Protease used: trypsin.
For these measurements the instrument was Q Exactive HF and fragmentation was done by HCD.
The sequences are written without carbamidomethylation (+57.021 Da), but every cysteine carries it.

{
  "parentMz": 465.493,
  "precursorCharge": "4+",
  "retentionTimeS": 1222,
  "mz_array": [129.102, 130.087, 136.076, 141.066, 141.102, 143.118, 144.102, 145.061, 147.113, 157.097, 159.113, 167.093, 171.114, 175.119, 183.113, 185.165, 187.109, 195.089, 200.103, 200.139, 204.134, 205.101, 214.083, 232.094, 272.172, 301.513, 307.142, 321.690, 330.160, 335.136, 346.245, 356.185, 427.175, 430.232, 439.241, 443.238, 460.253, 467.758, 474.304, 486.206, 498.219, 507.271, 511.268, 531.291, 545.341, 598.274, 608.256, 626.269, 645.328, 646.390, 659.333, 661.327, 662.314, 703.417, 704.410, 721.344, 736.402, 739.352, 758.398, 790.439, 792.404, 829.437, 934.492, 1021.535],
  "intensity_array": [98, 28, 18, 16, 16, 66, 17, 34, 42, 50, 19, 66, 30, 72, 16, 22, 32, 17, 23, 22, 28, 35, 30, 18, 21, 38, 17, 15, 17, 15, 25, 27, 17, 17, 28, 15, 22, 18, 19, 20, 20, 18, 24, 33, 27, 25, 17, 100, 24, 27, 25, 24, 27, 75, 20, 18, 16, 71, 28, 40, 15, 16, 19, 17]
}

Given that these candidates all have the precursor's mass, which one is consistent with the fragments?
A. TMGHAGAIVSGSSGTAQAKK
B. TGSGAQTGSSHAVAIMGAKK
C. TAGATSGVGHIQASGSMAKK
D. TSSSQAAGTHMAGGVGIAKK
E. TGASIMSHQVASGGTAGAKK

A fits best. Compare the matched b and y ions: 16 for A, 3 for B, 3 for C, 3 for D and 4 for E.

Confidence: 99%
Fragment ions: y1-H2O = 129.102, y1-NH3 = 130.087, y1 = 147.113, int(AGA) = 200.103, a2 = 205.101, int(SGS-H2O) = 214.083, int(SGS) = 232.094, y3 = 346.245, b4 = 427.175, y9-H2O++ = 430.232, y9++ = 439.241, y10++ = 467.758, y4 = 474.304, b5 = 498.219, y11++ = 511.268, y5 = 545.341, b14-H2O++ = 598.274, b7-H2O = 608.256, b7 = 626.269, y6 = 646.390, y7 = 703.417, b8-H2O = 721.344, b8 = 739.352, y8 = 790.439, y10 = 934.492, y11 = 1021.535